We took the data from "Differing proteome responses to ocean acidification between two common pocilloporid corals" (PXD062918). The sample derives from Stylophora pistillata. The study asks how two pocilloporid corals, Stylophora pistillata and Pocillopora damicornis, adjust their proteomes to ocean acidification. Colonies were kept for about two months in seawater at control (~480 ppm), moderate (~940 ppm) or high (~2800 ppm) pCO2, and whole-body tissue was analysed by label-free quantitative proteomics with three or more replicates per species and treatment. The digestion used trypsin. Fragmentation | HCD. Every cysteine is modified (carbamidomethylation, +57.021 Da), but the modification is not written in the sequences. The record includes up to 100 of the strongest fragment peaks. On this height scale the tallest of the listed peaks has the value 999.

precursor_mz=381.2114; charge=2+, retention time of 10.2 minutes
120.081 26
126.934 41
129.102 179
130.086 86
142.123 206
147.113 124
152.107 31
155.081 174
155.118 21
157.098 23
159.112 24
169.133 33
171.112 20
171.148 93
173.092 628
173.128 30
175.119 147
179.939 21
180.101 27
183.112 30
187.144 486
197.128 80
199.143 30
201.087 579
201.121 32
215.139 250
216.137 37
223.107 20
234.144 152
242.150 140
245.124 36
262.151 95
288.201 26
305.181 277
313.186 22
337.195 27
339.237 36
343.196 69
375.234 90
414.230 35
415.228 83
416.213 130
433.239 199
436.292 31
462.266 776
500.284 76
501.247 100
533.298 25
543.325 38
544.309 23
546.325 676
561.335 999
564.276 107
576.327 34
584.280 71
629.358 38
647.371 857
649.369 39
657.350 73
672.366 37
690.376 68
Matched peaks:
175.119,y1
262.151,y2
375.234,y3
462.266,y4
561.335,y5
690.376,y6
201.087,b2
245.124,y2-NH3
543.325,y5-H2O
544.309,y5-NH3
672.366,y6-H2O
173.092,a2
Top candidate: AEVSLSR
Match confidence: 0.99
Other contenders: none in contention
Chemical formula: C31H56N10O12
Theoretical neutral mass: 760.4079 Da
Mass error: +0.4 ppm
Matched intensity: 39%
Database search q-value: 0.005
From protein: E1 ubiquitin-activating enzyme (UBA1, A0A2B4S6K8)
Position in protein: 134-140
Taxon: Stylophora pistillata
Precursor neutral mass: 760.408 Da